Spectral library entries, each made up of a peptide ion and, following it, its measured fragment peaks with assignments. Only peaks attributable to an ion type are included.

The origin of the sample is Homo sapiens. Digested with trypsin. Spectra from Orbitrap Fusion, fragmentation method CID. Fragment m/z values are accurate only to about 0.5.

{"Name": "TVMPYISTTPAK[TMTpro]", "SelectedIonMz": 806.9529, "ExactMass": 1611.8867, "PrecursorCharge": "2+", "data": {"451.34": [64, "y1"], "574.32": [32, "b5-18"], "619.49": [999, "y3"], "620.48": [112, "y3 M+1"], "641.47": [875, "y9^2+"], "687.43": [88, "b6-18"], "688.55": [42, "b6-18 M+1"], "705.38": [228, "b6"], "707.00": [391, "y10^2+"], "720.53": [165, "y4"], "721.55": [56, "y4 M+1"], "774.49": [58, "b7-18"], "821.54": [113, "y5"], "875.45": [47, "b8-18"], "876.53": [21, "b8-18 M+1"], "893.53": [54, "b8"], "908.62": [399, "y6"], "909.63": [78, "y6 M+1"], "976.56": [278, "b9-18"], "977.53": [73, "b9-18 M+1"], "994.52": [315, "b9"], "995.57": [80, "b9 M+1"], "1021.70": [54, "y7"], "1162.65": [36, "b11"], "1281.86": [38, "y9"], "1282.83": [22, "y9 M+1"]}}
Confidence in the match: 0.99

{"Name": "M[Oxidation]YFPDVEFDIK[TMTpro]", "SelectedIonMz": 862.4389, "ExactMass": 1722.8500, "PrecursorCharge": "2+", "data": {"311.12": [135, "b2"], "451.33": [409, "y1"], "458.13": [448, "b3"], "564.50": [167, "y2"], "633.96": [284, "y8^2+"], "679.39": [129, "y3"], "707.50": [478, "y9^2+"], "769.32": [196, "b6"], "826.57": [313, "y4"], "827.47": [133, "y4 M+1"], "853.47": [228, "precursor-18^2+"], "898.44": [149, "b7"], "955.56": [400, "y5"], "956.63": [146, "y5 M+1"], "1160.50": [94, "b9"], "1266.73": [999, "y8"], "1267.74": [377, "y8 M+1"], "1273.58": [175, "b10"], "1274.56": [75, "b10 M+1"], "1413.80": [76, "y9"]}}
Confidence in the match: 0.99